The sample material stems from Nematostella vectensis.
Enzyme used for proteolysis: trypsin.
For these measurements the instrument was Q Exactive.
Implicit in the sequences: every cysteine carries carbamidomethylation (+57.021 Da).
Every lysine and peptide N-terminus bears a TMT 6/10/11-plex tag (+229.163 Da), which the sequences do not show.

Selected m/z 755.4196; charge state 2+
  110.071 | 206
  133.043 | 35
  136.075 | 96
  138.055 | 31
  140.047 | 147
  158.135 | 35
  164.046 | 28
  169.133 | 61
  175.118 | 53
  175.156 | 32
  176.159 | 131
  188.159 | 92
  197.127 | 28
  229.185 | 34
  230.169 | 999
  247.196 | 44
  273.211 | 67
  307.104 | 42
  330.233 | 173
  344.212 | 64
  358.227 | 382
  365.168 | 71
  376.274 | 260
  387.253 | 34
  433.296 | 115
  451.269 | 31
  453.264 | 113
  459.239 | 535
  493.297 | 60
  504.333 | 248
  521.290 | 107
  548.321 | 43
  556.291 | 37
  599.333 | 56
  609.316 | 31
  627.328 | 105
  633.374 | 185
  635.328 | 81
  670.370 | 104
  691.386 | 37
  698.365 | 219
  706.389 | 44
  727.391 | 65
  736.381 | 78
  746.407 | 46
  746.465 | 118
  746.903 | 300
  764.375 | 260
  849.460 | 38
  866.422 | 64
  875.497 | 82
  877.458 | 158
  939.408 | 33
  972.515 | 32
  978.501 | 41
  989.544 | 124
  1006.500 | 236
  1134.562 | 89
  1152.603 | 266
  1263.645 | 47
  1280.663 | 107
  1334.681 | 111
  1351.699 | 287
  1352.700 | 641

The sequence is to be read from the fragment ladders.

Precursor neutral mass is 1508.825 Da (m/z 755.4196, charge state 2+).

y-ion series, C-terminus onward, starting at 19.018 (water plus a proton):
y1 376.274: +357.256 = K(+229.16)
y2 504.333: +128.059 = Q
y3 633.374: +129.041 = E
y4 746.465: +113.091 = L/I
y5 875.497: +129.032 = E
y6 989.544: +114.047 = N
y7 1152.603: +163.059 = Y
Last y ion to whole peptide (MH+): 357.23 = Q with the terminal +229.16

b ladder, starting at 1.007 for a proton, read from the N-terminus:
b1 358.227: +357.220 = Q with the terminal +229.16
b2 521.290: +163.063 = Y
b3 635.328: +114.038 = N
b4 764.375: +129.047 = E
b5 877.458: +113.083 = L/I
b6 1006.500: +129.042 = E
b7 1134.562: +128.062 = Q
Last b -> MH+ - H2O (whole peptide): 357.26 = K(+229.16)

QYNELEQK, calculated mass 1508.824 Da, is the peptide that was matched. Caveat: nothing in these steps tells L from I.

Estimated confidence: 0.99
Peak labels: {"376.274": "y1", "504.333": "y2", "633.374": "y3", "746.465": "y4", "875.497": "y5", "989.544": "y6", "1152.603": "y7", "358.227": "b1", "521.290": "b2", "635.328": "b3", "764.375": "b4", "877.458": "b5", "1006.500": "b6", "1134.562": "b7", "972.515": "y6-NH3", "330.233": "a1", "493.297": "a2", "736.381": "a4", "849.460": "a5", "978.501": "a6", "746.407": "precursor-H2O++", "746.903": "precursor-NH3++", "136.075": "Imm-Y", "230.169": "whole tag"}